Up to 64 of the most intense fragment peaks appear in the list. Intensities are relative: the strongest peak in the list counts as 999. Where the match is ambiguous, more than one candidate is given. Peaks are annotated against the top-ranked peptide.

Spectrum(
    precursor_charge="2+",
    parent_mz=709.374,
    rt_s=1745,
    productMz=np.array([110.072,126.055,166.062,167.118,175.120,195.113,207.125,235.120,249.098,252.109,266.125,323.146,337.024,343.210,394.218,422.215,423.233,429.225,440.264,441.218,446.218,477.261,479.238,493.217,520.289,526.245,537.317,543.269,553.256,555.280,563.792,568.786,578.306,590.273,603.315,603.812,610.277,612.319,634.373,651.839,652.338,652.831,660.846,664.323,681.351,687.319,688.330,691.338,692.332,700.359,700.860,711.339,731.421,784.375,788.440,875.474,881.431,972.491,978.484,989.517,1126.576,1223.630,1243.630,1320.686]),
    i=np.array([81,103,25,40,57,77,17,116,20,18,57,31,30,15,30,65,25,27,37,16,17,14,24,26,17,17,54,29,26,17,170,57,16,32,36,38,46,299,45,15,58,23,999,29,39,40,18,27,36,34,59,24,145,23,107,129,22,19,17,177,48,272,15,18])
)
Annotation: y1 +R (175.120) | y3 +PA (343.210) | y4 +P (440.264) | y5 +P (537.317) | y6 +P (634.373) | y7 +P (731.421) | y8 +G (788.440) | y9 +S (875.474) | y10 +N (989.517) | y11 +H (1126.576) | y11²⁺ (563.792) | y12 +P (1223.630) | y12²⁺ (612.319) | y13 +P (1320.686) | y13²⁺ (660.846) | b2 +PP (195.113) | b4 +PH (429.225) | b5 +N (543.269) | b7 +SG (687.319) | b8 +P (784.375) | b9 +P (881.431) | b9²⁺ (441.218) | b10 +P (978.484) | b13 +PPA (1243.630) | y4-NH3 (423.233) | y5-NH3 (520.289) | y10-NH3 (972.491) | y11-NH3²⁺ (555.280) | y12-H2O²⁺ (603.315) | y12-NH3²⁺ (603.812) | y13-H2O²⁺ (651.839) | y13-NH3²⁺ (652.338) | b5-NH3 (526.245) | a2 (167.118) | precursor-NH3²⁺ (700.860) | int(PH-CO) (207.125) | int(PH) (235.120) | int(HN) (252.109) | int(PPHN) (446.218) | int(PHNSG) (493.217) | int(PPHNSG) (590.273) | immonium H (110.072)
Best hit: PPPHNSGPPPPPAR (99%)
Mods: none
Chemical formula: C64H96N20O17
Share of listed intensity explained: 82%
Protein match: Actin nucleation-promoting factor WASL (WASL, O00401)
Protein's organism: Homo sapiens

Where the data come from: The sample derives from Homo sapiens. Fragmentation was done with HCD.